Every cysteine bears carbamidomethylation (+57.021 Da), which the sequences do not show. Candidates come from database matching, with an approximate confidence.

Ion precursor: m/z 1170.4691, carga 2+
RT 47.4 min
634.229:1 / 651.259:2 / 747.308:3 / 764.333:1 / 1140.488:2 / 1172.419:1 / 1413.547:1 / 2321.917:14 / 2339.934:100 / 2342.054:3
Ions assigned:
mz,ion
1413.547,y13
651.259,b5
764.333,b6
634.229,b5-NH3
747.308,b6-NH3
2339.934,parent
Assignment: QCQSFIYGGCSGNDNNFESR, 0.60

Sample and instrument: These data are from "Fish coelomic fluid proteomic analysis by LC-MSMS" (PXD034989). Protease used: trypsin. Data were collected on timsTOF Pro.